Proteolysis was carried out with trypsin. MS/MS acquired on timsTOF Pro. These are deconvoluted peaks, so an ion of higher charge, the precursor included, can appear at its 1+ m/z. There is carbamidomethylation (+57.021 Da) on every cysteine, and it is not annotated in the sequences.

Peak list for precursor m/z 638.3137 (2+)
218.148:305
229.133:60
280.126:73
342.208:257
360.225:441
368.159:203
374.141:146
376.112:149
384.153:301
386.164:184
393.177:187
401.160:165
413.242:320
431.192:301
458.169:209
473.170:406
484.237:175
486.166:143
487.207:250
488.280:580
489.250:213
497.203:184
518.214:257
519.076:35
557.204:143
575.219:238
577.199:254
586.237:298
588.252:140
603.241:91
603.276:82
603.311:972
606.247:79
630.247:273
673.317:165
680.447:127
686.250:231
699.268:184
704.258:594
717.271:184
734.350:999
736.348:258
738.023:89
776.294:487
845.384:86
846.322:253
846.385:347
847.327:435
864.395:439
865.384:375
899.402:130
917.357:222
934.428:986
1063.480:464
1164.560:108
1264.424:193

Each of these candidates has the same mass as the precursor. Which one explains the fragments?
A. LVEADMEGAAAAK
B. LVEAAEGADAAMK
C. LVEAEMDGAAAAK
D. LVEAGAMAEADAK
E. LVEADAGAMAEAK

Final answer: C, LVEAEMDGAAAAK.

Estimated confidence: almost certain, 99%
Annotation:
ion	m/z
y2	218.148
b3	342.208
y4	360.225
b4	413.242
y6	488.280
y7	603.311
b6	673.317
y8	734.350
b8	845.384
y10	934.428
y11	1063.480